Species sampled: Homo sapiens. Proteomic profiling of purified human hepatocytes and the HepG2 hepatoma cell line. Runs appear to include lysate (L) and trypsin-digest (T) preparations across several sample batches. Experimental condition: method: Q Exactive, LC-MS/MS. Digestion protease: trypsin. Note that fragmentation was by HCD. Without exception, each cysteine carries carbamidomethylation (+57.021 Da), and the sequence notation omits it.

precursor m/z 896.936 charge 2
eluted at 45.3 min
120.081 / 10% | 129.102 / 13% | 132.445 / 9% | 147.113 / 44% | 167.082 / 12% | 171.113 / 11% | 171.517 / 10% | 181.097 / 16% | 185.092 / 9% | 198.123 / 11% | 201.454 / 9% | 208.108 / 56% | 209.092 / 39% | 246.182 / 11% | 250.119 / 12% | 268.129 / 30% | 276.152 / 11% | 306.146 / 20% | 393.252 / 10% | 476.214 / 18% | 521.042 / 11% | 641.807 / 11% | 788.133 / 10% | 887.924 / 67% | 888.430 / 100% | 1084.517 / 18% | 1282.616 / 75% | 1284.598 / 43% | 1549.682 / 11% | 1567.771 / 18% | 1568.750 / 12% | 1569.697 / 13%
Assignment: QPPSTPTSTSSDDVFVK
Confidence: 0.90
Mods: none | Measured neutral mass: 1791.857 Da
Ion assignments:
120.081 / 10% <imm F> | 129.102 / 13% <y1-H2O> | 132.445 / 9% <?> | 147.113 / 44% <y1> | 167.082 / 12% <internal-PS-H2O> | 171.113 / 11% <?> | 171.517 / 10% <?> | 181.097 / 16% <?> | 185.092 / 9% <internal-PS> | 198.123 / 11% <a2> | 201.454 / 9% <?> | 208.108 / 56% <b2-H2O> | 209.092 / 39% <b2-NH3> | 246.182 / 11% <y2> | 250.119 / 12% <?> | 268.129 / 30% <?> | 276.152 / 11% <?> | 306.146 / 20% <b3-NH3> | 393.252 / 10% <y3> | 476.214 / 18% <?> | 521.042 / 11% <?> | 641.807 / 11% <y12++> | 788.133 / 10% <?> | 887.924 / 67% <parent-H2O++> | 888.430 / 100% <parent-NH3++> | 1084.517 / 18% <y10> | 1282.616 / 75% <y12> | 1284.598 / 43% <?> | 1549.682 / 11% <?> | 1567.771 / 18% <y15> | 1568.750 / 12% <?> | 1569.697 / 13% <?>